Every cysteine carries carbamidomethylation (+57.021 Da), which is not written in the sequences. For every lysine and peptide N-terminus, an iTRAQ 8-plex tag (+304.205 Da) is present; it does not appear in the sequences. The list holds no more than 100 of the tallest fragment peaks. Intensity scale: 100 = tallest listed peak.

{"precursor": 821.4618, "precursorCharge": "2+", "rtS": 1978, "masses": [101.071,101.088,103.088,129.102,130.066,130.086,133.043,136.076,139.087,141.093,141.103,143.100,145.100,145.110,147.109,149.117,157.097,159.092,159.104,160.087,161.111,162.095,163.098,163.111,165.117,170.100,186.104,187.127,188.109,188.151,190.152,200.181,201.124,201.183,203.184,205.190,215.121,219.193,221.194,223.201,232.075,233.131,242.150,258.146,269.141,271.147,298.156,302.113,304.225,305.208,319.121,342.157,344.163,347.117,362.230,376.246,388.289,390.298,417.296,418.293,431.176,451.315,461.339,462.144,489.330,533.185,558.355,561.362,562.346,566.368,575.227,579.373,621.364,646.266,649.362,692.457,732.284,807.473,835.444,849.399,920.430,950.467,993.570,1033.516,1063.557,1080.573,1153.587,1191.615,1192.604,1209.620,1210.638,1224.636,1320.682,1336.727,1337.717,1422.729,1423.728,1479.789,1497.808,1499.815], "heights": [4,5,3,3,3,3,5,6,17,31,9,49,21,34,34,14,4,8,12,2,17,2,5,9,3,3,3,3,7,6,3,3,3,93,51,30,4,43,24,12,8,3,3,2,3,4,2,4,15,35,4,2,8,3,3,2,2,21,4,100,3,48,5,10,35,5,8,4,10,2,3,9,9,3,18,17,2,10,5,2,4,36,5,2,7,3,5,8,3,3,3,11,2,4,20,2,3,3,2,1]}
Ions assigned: {"y1": 451.315, "y2": 579.373, "y3": 692.457, "y4": 807.473, "y5": 993.570, "y6": 1153.587, "y7": 1224.636, "b1": 418.293, "b2": 489.330, "b3": 649.362, "b4": 835.444, "b5": 950.467, "b6": 1063.557, "b7": 1191.615, "y2-18": 561.362, "y2-17": 562.346, "a1": 390.298, "a2": 461.339, "a3": 621.364, "int CWD": 462.144, "int CWDL": 575.227, "immonium Q": 101.071, "immonium C(cam)": 133.043, "immonium W": 159.092, "tag ion": 305.208}
Possible sequences:
1. LACWDLQK (confident, 99%)
Mods: only the fixed ones; Monoisotopic mass: 1640.9170 Da; Error: -4.8 ppm; Share of listed intensity explained: 37%; Bond coverage: 7 of 7; Protein: Periplasmic protein (MAE_40910, B0JR44); Species: Microcystis aeruginosa; Neutral mass: 1640.909 Da

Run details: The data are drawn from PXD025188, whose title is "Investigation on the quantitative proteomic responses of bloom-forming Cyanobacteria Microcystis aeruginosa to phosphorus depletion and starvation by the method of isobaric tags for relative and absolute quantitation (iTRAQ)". Taxon: Microcystis aeruginosa. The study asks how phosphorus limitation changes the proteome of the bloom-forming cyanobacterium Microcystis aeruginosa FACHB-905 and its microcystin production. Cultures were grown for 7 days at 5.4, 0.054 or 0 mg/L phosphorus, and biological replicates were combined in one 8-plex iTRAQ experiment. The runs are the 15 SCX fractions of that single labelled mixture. Experimental condition: strain: FACHB-905; material: cells; medium: BG-11 with varied phosphorus; time: 7 days; mixed conditions: phosphorus 5.4 mg/L (2 replicates), 0.054 mg/L (3 replicates), 0 mg/L (3 replicates); fraction: SCX fraction 7. The proteins underwent trypsin digestion. Instrument = Q Exactive HF; fragmentation = HCD.